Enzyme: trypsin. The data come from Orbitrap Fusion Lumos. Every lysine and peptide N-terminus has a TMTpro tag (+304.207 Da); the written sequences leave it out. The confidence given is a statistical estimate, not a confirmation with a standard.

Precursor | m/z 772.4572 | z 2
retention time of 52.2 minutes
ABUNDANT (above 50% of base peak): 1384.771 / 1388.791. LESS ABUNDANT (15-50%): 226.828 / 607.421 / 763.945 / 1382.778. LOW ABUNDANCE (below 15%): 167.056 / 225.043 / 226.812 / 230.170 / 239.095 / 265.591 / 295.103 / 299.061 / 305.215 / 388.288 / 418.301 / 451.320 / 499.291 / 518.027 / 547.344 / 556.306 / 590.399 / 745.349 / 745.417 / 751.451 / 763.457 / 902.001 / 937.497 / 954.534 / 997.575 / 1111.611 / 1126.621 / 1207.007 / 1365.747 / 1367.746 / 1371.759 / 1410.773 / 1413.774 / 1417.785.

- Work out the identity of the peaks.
  305.215 whole tag | 418.301 b1 | 451.320 y1 | 499.291 y5^2 | 547.344 b2 | 590.399 y2-NH3 | 607.421 y2 | 763.457 precursor-H2O^2 | 763.945 precursor-NH3^2 | 937.497 b5 | 997.575 y5 | 1126.621 y6

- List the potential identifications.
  {"IEQFDRK": "85%"}

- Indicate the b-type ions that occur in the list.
  b1, b2 and b5.